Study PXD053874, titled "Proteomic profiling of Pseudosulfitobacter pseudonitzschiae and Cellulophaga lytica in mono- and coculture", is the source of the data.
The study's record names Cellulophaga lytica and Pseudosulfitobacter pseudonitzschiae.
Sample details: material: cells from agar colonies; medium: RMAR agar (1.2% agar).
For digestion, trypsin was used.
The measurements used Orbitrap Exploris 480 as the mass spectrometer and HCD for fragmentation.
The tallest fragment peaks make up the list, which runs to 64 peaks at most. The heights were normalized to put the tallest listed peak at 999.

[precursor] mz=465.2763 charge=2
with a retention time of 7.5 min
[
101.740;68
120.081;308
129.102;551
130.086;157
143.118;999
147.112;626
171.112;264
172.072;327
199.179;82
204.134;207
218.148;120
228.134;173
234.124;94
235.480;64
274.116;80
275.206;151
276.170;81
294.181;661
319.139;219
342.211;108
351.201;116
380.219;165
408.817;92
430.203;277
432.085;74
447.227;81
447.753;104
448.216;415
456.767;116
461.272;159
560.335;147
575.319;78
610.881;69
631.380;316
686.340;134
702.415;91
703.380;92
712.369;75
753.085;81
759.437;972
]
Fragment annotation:
147.112  y1 +K
275.206  y2 +K
461.272  y4 +AD
560.335  y5 +V
631.380  y6 +A
702.415  y7 +A
759.437  y8 +G
380.219  y8^2+
171.112  b2 +GI
228.134  b3 +G
129.102  y1-18
130.086  y1-17
143.118  a2
456.767  prec-17^2+
Peptide call: GIGAAVADKK, very strong, 99%
Chemical formula: C40H72N12O13
Calculated monoisotopic mass: 928.5342 Da
Intensity explained: 54%
Bond coverage: 7 of 9
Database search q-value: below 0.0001
Source protein: Large ribosomal subunit protein uL5 (rplE, F0RF04)
Protein's organism: Cellulophaga lytica
Observed mass: 928.538 Da
Residues whose order the peaks leave open: G1-I2, A7-D8